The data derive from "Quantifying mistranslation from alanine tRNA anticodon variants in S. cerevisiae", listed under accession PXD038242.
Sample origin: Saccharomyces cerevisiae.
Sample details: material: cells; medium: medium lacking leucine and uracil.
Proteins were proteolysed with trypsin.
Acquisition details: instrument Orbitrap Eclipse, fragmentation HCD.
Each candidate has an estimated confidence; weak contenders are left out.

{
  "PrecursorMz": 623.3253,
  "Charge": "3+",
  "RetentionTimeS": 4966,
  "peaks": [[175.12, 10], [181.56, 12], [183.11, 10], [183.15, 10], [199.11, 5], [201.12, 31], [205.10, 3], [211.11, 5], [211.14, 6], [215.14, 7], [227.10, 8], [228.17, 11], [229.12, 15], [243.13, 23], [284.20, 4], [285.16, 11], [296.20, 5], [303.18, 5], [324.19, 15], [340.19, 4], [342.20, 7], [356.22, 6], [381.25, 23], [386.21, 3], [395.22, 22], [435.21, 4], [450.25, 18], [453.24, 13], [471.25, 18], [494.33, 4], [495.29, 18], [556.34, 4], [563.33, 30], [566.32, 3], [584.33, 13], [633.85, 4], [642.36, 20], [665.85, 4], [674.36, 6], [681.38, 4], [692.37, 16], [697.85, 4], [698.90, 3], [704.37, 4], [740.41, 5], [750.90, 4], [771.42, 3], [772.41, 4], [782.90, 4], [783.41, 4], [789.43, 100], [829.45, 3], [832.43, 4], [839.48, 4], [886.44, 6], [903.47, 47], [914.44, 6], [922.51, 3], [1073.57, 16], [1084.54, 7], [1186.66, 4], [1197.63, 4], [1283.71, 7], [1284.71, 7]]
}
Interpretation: FGVK[+43.0058]NGVHM[+15.9949]VFASFIR 0.35; else anything else 0.65
Observed mass: 1866.954 Da
Explained peaks:
y1: 175.12
b2: 205.10
y6: 740.41
y13-CH4SO 2+: 750.90
y13 2+: 782.90
y13 2+ M+1: 783.41
y7: 839.48
y8-CH4SO: 922.51